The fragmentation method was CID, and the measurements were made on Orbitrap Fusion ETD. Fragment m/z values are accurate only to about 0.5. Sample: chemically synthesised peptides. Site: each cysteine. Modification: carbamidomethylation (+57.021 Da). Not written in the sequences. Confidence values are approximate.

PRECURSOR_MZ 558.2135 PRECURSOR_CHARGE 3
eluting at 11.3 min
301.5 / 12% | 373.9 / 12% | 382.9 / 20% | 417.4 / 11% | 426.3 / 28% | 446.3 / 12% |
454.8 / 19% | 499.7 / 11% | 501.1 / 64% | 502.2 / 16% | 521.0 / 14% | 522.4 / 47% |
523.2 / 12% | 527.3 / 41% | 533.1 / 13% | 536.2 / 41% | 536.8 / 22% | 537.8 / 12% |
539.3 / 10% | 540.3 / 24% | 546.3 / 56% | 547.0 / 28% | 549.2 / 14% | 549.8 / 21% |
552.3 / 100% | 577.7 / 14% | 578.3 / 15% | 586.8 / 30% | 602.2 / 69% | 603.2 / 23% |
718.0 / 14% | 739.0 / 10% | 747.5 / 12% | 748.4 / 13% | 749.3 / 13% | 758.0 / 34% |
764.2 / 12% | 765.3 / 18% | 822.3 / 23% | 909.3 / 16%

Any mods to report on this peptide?
No.

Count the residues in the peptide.
14 residues long.

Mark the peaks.
y4	501.1
y5 +T	602.2
y6 +Y	765.3
y7 +G	822.3
y8 +S	909.3
y12²⁺	758.0
b6	764.2
b6²⁺	382.9
b7²⁺ +S	426.3
b8²⁺ +G	454.8
b9²⁺ +Y	536.2
b10²⁺ +T	586.8
b7-H2O²⁺	417.4
b9-H2O²⁺	527.3
b10-H2O²⁺	577.7
b13-H2O²⁺	739.0
p-H2O³⁺	552.3
y4+i	502.2
y5+i	603.2

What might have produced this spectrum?
ASCRCESGYTGQHC - 99%

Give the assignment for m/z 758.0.
m/z 758.0: y12²⁺, the last 12 residues (CRCESGYTGQHC), charge 2+.

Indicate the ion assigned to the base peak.
For m/z 552.3, the assignment is p-H2O³⁺: the whole peptide after loss of water.

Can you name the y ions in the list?
y4, y5, y6, y7, y8 and y12.